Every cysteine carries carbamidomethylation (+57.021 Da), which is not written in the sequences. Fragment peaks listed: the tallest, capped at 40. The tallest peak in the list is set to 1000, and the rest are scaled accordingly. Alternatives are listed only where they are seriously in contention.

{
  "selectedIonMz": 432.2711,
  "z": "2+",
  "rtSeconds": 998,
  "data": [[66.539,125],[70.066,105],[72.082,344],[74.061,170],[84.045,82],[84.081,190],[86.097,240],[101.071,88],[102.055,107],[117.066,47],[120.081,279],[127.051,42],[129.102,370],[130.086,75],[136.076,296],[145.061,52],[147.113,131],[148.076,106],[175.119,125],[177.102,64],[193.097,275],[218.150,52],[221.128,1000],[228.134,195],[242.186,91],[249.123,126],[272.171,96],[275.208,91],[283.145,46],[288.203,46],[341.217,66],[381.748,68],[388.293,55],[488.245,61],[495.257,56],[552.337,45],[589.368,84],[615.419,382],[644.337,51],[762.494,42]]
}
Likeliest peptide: TFGAVLKK 99%
Mods: none; Theoretical neutral mass: 862.5276 Da; Precursor error: +0.0 ppm; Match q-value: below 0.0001; Protein: mannose-1-phosphate guanylyltransferase (MXAN_6501, Q1CY99)
Fragment ions:
147.113 y1+
275.208 y2+
388.293 y3+
615.419 y6+
762.494 y7+
381.748 y7++
249.123 b2+
129.102 y1-H2O+
130.086 y1-NH3+
74.061 a1+
221.128 a2+
228.134 internal-GAV
242.186 internal-LK
341.217 internal-GAVL
72.082 V immonium
84.081 K-NH3 immonium
86.097 L/I immonium
120.081 F immonium

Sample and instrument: The sample was taken from Myxococcus xanthus DK 1622. Sample conditions: strain: DK1622 derivative. Digestion was done with trypsin. Instrument used: Q Exactive.